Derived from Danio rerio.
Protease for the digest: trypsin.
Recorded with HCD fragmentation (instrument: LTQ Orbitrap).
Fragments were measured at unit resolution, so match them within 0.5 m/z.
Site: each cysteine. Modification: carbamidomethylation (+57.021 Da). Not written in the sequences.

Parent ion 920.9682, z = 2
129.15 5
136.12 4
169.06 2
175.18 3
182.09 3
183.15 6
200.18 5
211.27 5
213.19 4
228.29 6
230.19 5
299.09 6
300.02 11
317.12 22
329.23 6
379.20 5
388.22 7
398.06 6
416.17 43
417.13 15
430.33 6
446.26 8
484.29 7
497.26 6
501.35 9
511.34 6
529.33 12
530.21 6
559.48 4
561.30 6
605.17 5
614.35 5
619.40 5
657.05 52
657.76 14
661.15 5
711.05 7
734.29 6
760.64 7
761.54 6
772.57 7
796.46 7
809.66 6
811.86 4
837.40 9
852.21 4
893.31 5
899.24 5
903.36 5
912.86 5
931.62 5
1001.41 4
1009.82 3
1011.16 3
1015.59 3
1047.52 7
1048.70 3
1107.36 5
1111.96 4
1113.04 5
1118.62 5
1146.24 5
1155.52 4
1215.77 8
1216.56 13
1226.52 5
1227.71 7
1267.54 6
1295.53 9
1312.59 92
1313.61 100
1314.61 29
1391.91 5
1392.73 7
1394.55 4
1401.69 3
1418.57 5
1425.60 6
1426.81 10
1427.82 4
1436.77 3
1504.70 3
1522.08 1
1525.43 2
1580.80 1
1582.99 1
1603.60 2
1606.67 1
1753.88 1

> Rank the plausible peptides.
STQVLPPAEEIDDAISR (prob. 99%)

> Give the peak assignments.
{"175.18": "y1", "446.26": "y4", "561.30": "y5", "1047.52": "y9", "1118.62": "y10", "1215.77": "y11", "1312.59": "y12", "657.05": "y12^2", "1753.88": "y16", "317.12": "b3", "416.17": "b4", "529.33": "b5", "1295.53": "y12-17", "299.09": "b3-18", "300.02": "b3-17", "511.34": "b5-18", "388.22": "a4", "501.35": "a5", "417.13": "b4+i", "1048.70": "y9+i"}

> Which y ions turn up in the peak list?
y1, y4, y5, y9, y10, y11, y12 and y16.

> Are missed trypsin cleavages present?
Missed cleavages: none.

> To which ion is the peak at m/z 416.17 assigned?
For m/z 416.17, the assignment is b4: the first 4 residues (STQV), charge 1+.

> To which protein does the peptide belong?
P-type phospholipid transporter (abca1b, E7F2Y6), residues 1559 to 1575.